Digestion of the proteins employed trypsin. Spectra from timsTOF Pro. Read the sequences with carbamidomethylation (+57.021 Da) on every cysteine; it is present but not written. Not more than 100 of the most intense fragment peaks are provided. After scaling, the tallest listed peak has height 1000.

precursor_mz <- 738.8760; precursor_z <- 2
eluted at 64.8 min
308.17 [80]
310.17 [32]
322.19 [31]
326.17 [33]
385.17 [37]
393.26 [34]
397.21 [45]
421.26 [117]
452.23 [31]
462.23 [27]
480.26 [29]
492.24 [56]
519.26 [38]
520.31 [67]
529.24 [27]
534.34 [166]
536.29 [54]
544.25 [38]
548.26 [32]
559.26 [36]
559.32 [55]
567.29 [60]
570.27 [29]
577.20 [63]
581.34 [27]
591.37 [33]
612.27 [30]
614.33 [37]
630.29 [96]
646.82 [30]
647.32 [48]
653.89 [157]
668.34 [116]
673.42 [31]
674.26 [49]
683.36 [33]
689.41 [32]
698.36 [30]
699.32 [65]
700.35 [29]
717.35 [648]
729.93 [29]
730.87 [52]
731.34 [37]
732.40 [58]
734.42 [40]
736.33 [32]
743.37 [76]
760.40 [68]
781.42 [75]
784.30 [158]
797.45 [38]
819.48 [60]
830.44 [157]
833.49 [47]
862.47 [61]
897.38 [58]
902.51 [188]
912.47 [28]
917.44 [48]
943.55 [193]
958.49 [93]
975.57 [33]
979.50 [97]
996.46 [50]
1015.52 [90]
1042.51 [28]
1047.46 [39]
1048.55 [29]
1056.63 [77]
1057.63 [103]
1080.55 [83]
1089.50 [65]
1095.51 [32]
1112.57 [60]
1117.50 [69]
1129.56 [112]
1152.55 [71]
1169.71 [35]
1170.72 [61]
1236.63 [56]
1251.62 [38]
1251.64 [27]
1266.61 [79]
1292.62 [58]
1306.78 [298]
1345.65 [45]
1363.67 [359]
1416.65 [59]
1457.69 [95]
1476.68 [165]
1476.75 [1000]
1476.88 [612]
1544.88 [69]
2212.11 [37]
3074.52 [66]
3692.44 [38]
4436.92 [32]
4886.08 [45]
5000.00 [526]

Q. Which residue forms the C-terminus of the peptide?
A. Arginine (R).

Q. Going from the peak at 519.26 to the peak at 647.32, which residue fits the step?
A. Peak-to-peak difference 128.06; matches glutamine (Q), residue mass 128.06.

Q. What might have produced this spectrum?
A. ALYNGQLPQMWR, 0.95

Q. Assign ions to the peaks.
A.
- prec, 1476.75
- y5, 717.35
- y6, 830.44
- y9, 1129.56
- b6-NH3, 630.29
- y7, 958.49
- y8, 1015.52
- b7-NH3, 743.37
- b7, 760.40
- a7, 732.40
- y10, 1292.62
- y3, 492.24
- b6, 647.32
- b5, 519.26
- y10^2, 646.82
- b4, 462.23
Likely also present: VAHLLGIEAAELIK [z=2] - b3 308.17, b4 421.26, b5 534.34, b6 591.37, b8 833.49, y9 943.55, b10 975.57, y10 1056.63, y11 1169.71, y12 1306.78